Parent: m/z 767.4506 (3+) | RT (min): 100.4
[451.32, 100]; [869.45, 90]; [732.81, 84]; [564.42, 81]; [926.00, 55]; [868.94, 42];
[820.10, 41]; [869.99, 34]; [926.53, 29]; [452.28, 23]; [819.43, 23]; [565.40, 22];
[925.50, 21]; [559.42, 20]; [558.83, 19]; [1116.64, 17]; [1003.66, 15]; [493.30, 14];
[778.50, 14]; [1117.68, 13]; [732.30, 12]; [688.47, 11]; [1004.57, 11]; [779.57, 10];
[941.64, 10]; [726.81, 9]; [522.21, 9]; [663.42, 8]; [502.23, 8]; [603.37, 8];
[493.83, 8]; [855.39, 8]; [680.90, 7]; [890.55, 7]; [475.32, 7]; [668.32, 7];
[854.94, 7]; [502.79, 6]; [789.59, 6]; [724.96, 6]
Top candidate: (+304.21)-GIGGVTTLLDQYDVLK(+304.21), firm, 99%
Elemental formula: C92[13C]14H176N20[15N]4O31
Bond coverage: 11 of 15
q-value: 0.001
Measured neutral mass: 2299.330 Da
Peptide ends: one end was not made by the enzyme
Residues the ladder does not order: G1-I2, G3-V5, D10-Q11
Fragment matches:
451.32,y1+
869.45,b14++
564.42,y2+
926.00,b15++
452.28,y1+ isotope
819.43,b13++
565.40,y2+ isotope
558.83,b9++
1116.64,b9+
1003.66,b8+
493.30,b8-H2O++
778.50,y4+
1117.68,b9+ isotope
688.47,b5+
1004.57,b8+ isotope
941.64,y5+
663.42,y3+
502.23,b8++
890.55,b7+
475.32,b2+
789.59,b6+

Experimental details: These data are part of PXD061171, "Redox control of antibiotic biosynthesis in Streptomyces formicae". The sample material stems from Streptomyces formicae. The sample: material: whole-cell biomass; medium: SFM agar; time: 5 days growth. Digest: trypsin. The measurements used Orbitrap Eclipse as the mass spectrometer and CID for fragmentation. The fragment scans are low resolution (about ±0.5 m/z).